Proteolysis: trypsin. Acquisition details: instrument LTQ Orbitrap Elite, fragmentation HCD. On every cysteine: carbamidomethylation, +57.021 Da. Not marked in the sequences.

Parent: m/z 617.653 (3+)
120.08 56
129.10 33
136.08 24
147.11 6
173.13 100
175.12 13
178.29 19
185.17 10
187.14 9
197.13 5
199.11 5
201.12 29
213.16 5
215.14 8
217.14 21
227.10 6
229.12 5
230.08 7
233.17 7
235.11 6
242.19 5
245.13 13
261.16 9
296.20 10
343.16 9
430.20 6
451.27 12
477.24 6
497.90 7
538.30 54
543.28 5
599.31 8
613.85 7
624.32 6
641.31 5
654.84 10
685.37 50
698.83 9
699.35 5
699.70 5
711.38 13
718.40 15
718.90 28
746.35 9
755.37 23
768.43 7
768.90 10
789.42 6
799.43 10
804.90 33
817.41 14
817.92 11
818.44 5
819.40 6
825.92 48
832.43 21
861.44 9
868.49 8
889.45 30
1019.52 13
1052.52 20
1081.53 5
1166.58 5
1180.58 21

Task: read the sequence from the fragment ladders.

The precursor ion (m/z 617.653, charge 3+) has a neutral mass of 1849.937 Da.

With water plus a proton (19.018) as the starting point, the y ladder from the C-terminus reads:
y1 175.12: +156.10 = R
y3 451.27: +276.15 = a gap that could be L/I + Y
y4 538.30: +87.03 = S
y5 685.37: +147.07 = F
y6 832.43: +147.06 = F
y7 889.45: +57.02 = G
y8 1052.52: +163.07 = Y
y9 1180.58: +128.06 = Q
Last y ion to MH+: 670.36 = a gap, not read here

With a proton (1.007) as the starting point, the b ladder from the N-terminus reads:
b2 201.12: +200.11 = a gap that could be L/I + S, or T + V
b4 430.20: +229.08 = a gap that could be D + N
b5 543.28: +113.08 = L/I
b7 799.43: +256.15 = a gap that could be K + Q
b9 1019.52: +220.09 = a gap that could be G + Y
b10 1166.58: +147.06 = F

From b 543.28, y 1180.58 and the neutral mass: 128.09 = K

Combined: [200.11 Da][229.08 Da]LKQYGFFS[276.15 Da]R. These steps give only the mass of each gap. I and L are not distinguished.

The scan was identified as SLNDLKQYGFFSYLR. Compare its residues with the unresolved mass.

Gap 200.11 -> SL (200.116)
Gap 229.08 -> ND (229.070)
Gap 276.15 -> YL (276.147)
The peptide's calculated mass is 1849.936 Da.

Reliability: confident, 99%
Matched peaks: 173.13 = a2, 120.08 = immonium F, 538.30 = y4, 685.37 = y5, 825.92 = y13++, 889.45 = y7, 201.12 = b2, 136.08 = immonium Y, 832.43 = y6, 1180.58 = y9, 1052.52 = y8, 817.41 = y13-NH3++, 711.38 = y11++, 1019.52 = b9, 175.12 = y1, 451.27 = y3, 799.43 = b7, 654.84 = y10++, 343.16 = internal LND, 230.08 = internal ND, 477.24 = internal KQYG, 430.20 = b4, 235.11 = internal FS, 1166.58 = b10, 229.12 = internal DL, 242.19 = internal LK, 543.28 = b5